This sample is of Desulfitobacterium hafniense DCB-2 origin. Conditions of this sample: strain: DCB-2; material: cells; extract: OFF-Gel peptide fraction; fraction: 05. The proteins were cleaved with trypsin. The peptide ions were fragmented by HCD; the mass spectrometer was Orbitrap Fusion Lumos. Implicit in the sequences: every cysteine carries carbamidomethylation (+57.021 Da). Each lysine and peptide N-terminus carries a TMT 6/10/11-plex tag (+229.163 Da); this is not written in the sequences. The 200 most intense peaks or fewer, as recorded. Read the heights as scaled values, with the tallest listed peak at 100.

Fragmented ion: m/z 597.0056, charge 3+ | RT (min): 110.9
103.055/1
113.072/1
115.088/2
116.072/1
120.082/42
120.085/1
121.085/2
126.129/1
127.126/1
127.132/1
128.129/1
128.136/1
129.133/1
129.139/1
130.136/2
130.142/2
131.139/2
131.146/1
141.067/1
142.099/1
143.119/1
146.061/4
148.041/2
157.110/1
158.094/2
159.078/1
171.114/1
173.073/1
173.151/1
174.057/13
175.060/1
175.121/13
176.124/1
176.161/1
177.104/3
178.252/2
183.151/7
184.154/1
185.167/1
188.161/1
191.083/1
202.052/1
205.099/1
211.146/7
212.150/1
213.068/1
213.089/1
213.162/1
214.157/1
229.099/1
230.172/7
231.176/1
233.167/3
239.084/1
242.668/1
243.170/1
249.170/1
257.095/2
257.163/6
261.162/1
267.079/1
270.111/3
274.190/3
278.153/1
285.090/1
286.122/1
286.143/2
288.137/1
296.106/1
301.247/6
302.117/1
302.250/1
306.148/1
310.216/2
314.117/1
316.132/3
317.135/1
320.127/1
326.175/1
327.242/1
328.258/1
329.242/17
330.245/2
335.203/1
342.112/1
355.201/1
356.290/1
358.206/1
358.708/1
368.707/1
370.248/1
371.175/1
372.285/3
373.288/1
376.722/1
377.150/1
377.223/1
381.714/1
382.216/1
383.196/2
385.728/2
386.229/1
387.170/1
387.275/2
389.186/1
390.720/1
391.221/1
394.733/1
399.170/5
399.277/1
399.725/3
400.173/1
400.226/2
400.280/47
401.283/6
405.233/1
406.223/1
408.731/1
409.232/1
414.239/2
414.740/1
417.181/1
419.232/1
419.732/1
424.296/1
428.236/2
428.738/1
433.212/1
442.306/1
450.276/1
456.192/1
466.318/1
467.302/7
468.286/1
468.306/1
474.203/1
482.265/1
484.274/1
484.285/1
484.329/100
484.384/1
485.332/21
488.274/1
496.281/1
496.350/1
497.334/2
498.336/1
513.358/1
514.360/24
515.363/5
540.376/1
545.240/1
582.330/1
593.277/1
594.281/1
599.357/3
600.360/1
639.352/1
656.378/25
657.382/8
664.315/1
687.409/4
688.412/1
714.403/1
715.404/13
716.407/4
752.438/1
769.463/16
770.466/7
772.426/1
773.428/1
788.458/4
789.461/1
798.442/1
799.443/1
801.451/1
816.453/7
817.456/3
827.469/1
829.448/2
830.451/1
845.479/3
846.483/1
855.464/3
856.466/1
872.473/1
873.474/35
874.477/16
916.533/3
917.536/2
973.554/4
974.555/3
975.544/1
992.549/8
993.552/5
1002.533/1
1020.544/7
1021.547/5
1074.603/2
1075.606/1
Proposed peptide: VAPW(+31.99)TGFLGDPIVR, probability 0.90
Elemental formula: C81[13C]4H130N19[15N]O22 | Share of listed intensity explained: 83% | Bond coverage: 13 of 13 | Order not shown by the fragments: none
Peak labels: 175.121 [y1] | 274.190 [y2] | 387.275 [y3] | 484.329 [y4] | 242.668 [y4++] | 599.357 [y5] | 656.378 [y6] | 769.463 [y7] | 916.533 [y8] | 973.554 [y9] | 1074.603 [y10] | 329.242 [b1] | 400.280 [b2] | 497.334 [b3] | 715.404 [b4] | 816.453 [b5] | 873.474 [b6] | 1020.544 [b7] | 157.110 [y1-H2O] | 158.094 [y1-NH3] | 257.163 [y2-NH3] | 370.248 [y3-NH3] | 466.318 [y4-H2O] | 467.302 [y4-NH3] | 582.330 [y5-NH3] | 639.352 [y6-NH3] | 752.438 [y7-NH3] | 376.722 [y7-NH3++] | 798.442 [b5-H2O] | 855.464 [b6-H2O] | 1002.533 [b7-H2O] | 301.247 [a1] | 372.285 [a2] | 687.409 [a4] | 788.458 [a5] | 845.479 [a6] | 992.549 [a7] | 141.067 [internal-TG-H2O] | 143.119 [internal-LG-CO] | 159.078 [internal-TG] | 171.114 [internal-LG] | 177.104 [internal-GF-CO] | 183.151 [internal-PI-CO] | 185.167 [internal-IV-CO] | 205.099 [internal-GF] | 211.146 [internal-PI] | 213.089 [internal-DP] | 213.162 [internal-IV] | 233.167 [internal-FL-CO] | 261.162 [internal-FL] | 270.111 [internal-GDP] | 286.143 [internal-LGD] | 288.137 [internal-PW(+31.99)-CO] | 302.117 [internal-W(+31.99)T-H2O] | 306.148 [internal-TGF] | 310.216 [internal-PIV] | 316.132 [internal-PW(+31.99)] | 320.127 [internal-W(+31.99)T] | 326.175 [internal-DPI] | 377.150 [internal-W(+31.99)TG] | 383.196 [internal-LGDP] | 387.170 [internal-APW(+31.99)] | 399.170 [internal-PW(+31.99)T-H2O] | 417.181 [internal-PW(+31.99)T] | 419.232 [internal-TGFL] | 433.212 [internal-FLGD] | 474.203 [internal-PW(+31.99)TG] | 120.082 [F immonium] | 230.172 [tag ion] | 126.129 [reporter ion] | 127.126 [reporter ion] | 127.132 [reporter ion] | 128.129 [reporter ion] | 128.136 [reporter ion] | 129.133 [reporter ion] | 129.139 [reporter ion] | 130.136 [reporter ion] | 130.142 [reporter ion] | 131.139 [reporter ion] | 131.146 [reporter ion] | 121.085 [F immonium isotope] | 176.124 [y1 isotope] | 184.154 [internal-PI-CO isotope] | 212.150 [internal-PI isotope] | 231.176 [tag ion isotope] | 243.170 [y4++ isotope] | 302.250 [a1 isotope] | 317.135 [internal-PW(+31.99) isotope] | 330.245 [b1 isotope] | 373.288 [a2 isotope] | 377.223 [y7-NH3++ isotope] | 400.173 [internal-PW(+31.99)T-H2O isotope] | 401.283 [b2 isotope] | 468.306 [y4-NH3 isotope] | 485.332 [y4 isotope] | 498.336 [b3 isotope] | 600.360 [y5 isotope] | 657.382 [y6 isotope] | 688.412 [a4 isotope] | 716.407 [b4 isotope] | 770.466 [y7 isotope] | 789.461 [a5 isotope] | 799.443 [b5-H2O isotope] | 817.456 [b5 isotope] | 846.483 [a6 isotope] | 856.466 [b6-H2O isotope] | 874.477 [b6 isotope] | 917.536 [y8 isotope] | 974.555 [y9 isotope] | 993.552 [a7 isotope] | 1021.547 [b7 isotope] | 1075.606 [y10 isotope]